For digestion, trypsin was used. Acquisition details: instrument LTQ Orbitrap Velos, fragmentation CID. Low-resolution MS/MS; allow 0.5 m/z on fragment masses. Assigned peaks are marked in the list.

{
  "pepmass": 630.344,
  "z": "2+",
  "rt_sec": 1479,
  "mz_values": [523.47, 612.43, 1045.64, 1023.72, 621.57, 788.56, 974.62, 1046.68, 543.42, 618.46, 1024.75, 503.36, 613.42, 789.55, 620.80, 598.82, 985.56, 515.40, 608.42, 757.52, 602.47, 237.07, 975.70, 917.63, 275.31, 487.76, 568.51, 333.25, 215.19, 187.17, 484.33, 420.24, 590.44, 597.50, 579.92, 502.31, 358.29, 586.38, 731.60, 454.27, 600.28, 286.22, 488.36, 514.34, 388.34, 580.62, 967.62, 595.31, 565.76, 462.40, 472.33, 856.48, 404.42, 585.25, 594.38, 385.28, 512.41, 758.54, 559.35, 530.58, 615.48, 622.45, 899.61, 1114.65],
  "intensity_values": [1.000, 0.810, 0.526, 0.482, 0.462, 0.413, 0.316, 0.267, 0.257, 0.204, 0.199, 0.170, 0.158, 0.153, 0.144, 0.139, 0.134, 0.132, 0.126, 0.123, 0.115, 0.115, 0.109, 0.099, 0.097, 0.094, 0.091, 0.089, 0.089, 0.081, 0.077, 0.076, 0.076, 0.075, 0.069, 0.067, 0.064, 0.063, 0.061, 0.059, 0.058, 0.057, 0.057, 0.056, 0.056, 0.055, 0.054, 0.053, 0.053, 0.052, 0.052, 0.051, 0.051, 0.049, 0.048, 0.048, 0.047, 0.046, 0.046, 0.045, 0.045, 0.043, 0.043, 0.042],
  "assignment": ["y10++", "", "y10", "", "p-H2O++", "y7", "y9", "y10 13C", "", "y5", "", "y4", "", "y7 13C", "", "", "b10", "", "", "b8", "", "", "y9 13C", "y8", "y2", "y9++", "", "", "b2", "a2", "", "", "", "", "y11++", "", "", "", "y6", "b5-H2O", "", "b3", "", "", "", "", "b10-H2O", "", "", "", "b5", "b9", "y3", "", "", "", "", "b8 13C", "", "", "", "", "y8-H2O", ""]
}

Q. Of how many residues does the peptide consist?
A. A total of 12 residues.

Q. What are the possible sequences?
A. TLAGEGIDVEKK
Est. probability: 99%

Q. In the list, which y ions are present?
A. y2, y3, y4, y5, y6, y7, y8, y9, y10 and y11.